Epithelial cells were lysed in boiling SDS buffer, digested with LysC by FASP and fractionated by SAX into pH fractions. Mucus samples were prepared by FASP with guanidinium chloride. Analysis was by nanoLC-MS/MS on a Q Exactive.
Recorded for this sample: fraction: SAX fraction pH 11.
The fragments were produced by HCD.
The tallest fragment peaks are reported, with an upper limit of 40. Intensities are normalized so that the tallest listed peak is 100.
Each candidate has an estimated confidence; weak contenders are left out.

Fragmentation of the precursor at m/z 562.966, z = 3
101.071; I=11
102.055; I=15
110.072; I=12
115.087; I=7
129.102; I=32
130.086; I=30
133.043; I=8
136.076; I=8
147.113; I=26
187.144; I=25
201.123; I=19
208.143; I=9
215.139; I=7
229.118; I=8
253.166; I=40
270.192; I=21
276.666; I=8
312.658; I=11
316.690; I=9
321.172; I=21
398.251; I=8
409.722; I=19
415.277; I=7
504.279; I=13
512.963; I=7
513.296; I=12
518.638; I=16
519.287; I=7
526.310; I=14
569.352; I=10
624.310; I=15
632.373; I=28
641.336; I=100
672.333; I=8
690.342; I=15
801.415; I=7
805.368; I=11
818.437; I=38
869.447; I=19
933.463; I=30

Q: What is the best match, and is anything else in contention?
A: LRQQDLDGELRSEK 0.99

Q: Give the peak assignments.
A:
641.336	b5+
253.166	b2-NH3+
818.437	y7+
129.102	y1-H2O+
130.086	y1-NH3+
933.463	y8+
632.373	y5+
147.113	y1+
270.192	b2+
321.172	b5++
201.123	internal DL-CO
869.447	b7+
409.722	y7++
624.310	b5-NH3+
102.055	E immonium
526.310	b4+
312.658	b5-NH3++
101.071	Q immonium
316.690	y5++
398.251	b3+
229.118	internal DL
519.287	y4+
801.415	y7-NH3+

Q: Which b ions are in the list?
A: b2, b3, b4, b5 and b7.

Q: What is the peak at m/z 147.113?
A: The ion y1+ gives the peak at m/z 147.113; it corresponds to the last residue (K), charge 1+.

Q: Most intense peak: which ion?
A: m/z 641.336 corresponds to b5+, i.e. the first 5 residues (LRQQD), charge 1+.